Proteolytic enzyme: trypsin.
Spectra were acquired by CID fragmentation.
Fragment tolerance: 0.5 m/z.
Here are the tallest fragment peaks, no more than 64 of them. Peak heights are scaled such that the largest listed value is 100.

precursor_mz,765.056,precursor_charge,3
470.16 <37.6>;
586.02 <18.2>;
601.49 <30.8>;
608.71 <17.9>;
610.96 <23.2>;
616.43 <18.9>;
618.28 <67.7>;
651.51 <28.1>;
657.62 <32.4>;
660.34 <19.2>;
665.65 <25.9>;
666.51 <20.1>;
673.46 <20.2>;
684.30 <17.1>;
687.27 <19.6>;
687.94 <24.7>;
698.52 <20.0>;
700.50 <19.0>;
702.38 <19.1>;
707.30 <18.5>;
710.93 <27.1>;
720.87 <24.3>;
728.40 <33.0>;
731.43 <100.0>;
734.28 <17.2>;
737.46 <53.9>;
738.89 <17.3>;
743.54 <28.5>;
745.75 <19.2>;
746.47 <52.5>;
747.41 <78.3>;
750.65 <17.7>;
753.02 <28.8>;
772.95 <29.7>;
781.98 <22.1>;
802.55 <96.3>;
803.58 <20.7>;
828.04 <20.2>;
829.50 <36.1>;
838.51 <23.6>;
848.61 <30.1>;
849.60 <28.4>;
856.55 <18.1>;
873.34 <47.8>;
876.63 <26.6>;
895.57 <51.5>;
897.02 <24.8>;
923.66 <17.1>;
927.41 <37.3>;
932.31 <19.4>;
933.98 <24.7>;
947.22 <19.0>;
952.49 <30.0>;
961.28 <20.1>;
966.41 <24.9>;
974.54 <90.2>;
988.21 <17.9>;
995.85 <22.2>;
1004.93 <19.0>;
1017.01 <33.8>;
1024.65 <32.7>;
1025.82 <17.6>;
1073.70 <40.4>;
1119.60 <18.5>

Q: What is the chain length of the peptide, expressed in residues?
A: 22 residues in total.

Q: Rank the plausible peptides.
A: MEGLFNAIKDTVTAAINNDGAK 0.99

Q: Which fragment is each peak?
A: b11++ at 610.96, y6 at 618.28, b12++ at 660.34, b13++ at 710.93, y7 at 731.43, b14++ at 746.47, b15++ at 781.98, y8 at 802.55, y8 isotope at 803.58, b16++ at 838.51, y9 at 873.34, b8 at 876.63, b17++ at 895.57, y18++ at 932.31, b18++ at 952.49, y10 at 974.54, y20++ at 1017.01, y11 at 1073.70, b10 at 1119.60

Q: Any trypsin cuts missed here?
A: missed=1; after K9.

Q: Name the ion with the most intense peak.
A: The m/z 731.43 peak is y7, meaning the last 7 residues (INNDGAK), charge 1+.